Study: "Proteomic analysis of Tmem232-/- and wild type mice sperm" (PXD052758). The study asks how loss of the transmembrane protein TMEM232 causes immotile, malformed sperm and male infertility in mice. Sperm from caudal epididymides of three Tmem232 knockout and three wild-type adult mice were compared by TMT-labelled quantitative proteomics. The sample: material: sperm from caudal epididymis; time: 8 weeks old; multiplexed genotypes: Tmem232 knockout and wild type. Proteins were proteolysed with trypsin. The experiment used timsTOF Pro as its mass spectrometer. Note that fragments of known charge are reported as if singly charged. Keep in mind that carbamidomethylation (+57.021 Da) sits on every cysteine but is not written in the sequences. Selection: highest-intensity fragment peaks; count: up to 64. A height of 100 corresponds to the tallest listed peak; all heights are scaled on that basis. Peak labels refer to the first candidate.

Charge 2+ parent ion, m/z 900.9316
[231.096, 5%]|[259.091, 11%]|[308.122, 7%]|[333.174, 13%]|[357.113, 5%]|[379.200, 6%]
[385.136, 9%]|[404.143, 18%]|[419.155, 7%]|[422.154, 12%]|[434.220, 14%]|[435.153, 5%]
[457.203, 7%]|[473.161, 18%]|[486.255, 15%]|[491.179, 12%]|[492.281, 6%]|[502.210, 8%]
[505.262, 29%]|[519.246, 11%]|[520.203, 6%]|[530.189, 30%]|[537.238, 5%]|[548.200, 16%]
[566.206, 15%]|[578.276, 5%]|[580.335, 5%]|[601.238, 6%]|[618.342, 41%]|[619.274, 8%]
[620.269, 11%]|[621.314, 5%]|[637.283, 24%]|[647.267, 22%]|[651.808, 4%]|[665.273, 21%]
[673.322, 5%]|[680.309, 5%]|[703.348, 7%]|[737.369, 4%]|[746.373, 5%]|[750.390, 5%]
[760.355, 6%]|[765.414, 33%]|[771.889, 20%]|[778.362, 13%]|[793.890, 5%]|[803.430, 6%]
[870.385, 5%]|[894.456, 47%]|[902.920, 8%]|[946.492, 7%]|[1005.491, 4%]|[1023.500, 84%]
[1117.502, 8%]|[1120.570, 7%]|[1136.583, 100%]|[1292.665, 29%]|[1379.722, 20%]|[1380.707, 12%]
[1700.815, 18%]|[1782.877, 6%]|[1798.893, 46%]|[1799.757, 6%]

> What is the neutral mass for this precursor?
Applying (m/z − 1.00728) × 2 yields 1799.849 Da.

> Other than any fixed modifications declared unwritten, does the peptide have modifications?
No, nothing to report.

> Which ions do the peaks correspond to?
333.174: y3 +GEK
434.220: y4 +T
505.262: y5 +A
618.342: y6 +L
765.414: y7 +F
894.456: y8 +E
1023.500: y9 +E
1136.583: y10 +I
1292.665: y12 +GV
1379.722: y13 +S
771.889: y14 2+ +Y
259.091: b2 +EE
422.154: b3 +Y
566.206: b5 +SG
665.273: b6 +V
778.362: b7 +I
1005.491: y9-H2O
404.143: b3-H2O
491.179: b4-H2O
548.200: b5-H2O
647.267: b6-H2O
760.355: b7-H2O
231.096: a2
637.283: a6
308.122: YSG internal
519.246: IEEF internal

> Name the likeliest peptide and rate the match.
EEYSGVIEEFLATGEK (99%)

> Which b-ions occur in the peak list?
b2, b3, b5, b6 and b7.

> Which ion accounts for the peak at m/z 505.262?
m/z 505.262 corresponds to y5, i.e. the last 5 residues (ATGEK), charge 1+.

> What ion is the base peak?
The signal at m/z 1136.583 corresponds to y10, namely the last 10 residues (IEEFLATGEK), charge 1+.